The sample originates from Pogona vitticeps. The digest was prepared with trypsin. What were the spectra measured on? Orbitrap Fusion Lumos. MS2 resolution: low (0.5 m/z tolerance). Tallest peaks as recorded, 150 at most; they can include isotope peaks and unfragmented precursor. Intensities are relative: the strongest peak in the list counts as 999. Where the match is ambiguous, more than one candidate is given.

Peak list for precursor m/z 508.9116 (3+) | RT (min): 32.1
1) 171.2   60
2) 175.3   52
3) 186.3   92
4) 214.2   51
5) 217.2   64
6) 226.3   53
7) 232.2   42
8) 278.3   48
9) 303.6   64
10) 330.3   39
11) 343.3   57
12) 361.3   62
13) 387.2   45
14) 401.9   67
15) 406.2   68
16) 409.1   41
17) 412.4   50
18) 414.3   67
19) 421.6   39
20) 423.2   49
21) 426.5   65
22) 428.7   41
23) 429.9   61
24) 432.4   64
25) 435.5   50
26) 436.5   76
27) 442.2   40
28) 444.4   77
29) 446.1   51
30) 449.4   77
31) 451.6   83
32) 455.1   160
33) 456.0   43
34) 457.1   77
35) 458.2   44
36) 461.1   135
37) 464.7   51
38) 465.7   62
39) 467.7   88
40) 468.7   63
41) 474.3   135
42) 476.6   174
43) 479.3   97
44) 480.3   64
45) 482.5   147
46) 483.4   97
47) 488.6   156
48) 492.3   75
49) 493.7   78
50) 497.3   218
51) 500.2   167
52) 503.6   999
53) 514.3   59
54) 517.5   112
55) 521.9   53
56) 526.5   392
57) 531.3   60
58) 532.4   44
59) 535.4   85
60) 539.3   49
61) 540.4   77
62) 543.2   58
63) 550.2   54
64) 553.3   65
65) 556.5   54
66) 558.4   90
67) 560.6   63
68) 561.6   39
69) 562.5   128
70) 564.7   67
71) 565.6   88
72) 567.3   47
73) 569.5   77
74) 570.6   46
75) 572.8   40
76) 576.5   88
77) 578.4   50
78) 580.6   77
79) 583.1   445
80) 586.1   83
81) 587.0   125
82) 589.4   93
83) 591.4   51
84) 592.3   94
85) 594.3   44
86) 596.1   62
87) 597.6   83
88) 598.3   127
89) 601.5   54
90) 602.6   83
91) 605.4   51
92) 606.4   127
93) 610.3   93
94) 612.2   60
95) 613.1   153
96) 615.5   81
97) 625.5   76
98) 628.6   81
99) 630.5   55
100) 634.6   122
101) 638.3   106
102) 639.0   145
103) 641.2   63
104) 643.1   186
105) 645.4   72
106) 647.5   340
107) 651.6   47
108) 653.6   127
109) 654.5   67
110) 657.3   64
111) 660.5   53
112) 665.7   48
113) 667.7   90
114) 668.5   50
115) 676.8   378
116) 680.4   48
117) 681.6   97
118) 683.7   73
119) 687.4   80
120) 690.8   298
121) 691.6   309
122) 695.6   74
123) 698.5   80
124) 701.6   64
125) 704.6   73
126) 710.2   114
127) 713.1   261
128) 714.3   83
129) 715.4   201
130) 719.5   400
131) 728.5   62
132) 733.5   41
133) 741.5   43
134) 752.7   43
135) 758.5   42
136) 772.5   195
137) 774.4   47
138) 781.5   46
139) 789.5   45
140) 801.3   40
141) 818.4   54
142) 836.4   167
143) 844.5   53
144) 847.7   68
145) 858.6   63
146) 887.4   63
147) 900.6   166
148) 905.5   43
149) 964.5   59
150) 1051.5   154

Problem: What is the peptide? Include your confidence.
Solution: SGSEISKDDAEKMK
Match confidence: 99%
Runners-up: none close

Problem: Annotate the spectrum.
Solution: b3 = 232.2; y3 = 406.2; y12(3+) = 461.1; b5 = 474.3; y9(2+) = 526.5; y4 = 535.4; y10(2+) = 583.1; y5-NH3 = 589.4; y5 = 606.4; b12-H2O(2+) = 615.5; y11(2+) = 647.5; y12(2+) = 690.8; y13(2+) = 719.5; y7 = 836.4; y8 = 964.5; y9 = 1051.5

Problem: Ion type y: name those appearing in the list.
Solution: y3, y4, y5, y7, y8, y9, y10, y11, y12 and y13.

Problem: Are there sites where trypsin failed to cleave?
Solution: n = 2; after K7 and K12.

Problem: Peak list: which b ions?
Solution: b3 and b5.